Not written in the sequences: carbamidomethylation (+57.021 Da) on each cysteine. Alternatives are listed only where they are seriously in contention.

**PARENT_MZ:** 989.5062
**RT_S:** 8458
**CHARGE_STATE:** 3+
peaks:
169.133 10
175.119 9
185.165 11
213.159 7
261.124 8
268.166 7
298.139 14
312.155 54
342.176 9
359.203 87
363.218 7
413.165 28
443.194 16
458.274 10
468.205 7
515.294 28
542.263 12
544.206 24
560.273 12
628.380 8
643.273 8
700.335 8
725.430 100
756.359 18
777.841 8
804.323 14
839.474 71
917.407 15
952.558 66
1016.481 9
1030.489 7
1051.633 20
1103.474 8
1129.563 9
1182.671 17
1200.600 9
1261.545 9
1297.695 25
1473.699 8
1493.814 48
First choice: VLPAEDMPYLADGTPVDMVLNPLGVPSR 99%
Molecular formula: C132H212N32O41S2
Matched intensity: 89%
Cleavages seen: 17 of 27
Protein match: DNA-directed RNA polymerase subunit beta (rpoB, Q6MJ09)
Location: 1120-1147
Taxon: Bdellovibrio bacteriovorus
Order taken from the database: V1-L2, P3-M7, P8-Y9, D12-T14, P15-V16, P26-S27
Interpreted peaks:
175.119,y1
185.165,a2
213.159,b2
261.124,PY internal
268.166,PLG internal
298.139,PAE internal
312.155,PVD internal
342.176,y3-NH3
359.203,y3
363.218,y7^2+
413.165,PAED internal
443.194,PVDM internal
458.274,y4
515.294,y5
542.263,PVDMV internal
544.206,PAEDM internal
560.273,PYLAD internal
628.380,y6
725.430,y7
756.359,b7
839.474,y8
952.558,y9
1016.481,b9
1051.633,y10
1129.563,b10
1182.671,y11
1200.600,b11
1297.695,y12
1473.699,b14
1493.814,y14

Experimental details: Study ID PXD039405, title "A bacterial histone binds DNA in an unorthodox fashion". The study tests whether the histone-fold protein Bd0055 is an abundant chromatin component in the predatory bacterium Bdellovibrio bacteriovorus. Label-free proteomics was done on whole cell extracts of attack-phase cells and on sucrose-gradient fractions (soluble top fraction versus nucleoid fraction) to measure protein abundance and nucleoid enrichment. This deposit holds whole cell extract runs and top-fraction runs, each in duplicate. The sample: organism: Bdellovibrio bacteriovorus; material: cells; extract: whole cell extract; method: Q Exactive, HCD, 120 min gradient. Protein digestion was performed with trypsin. Precursor fragmentation: HCD.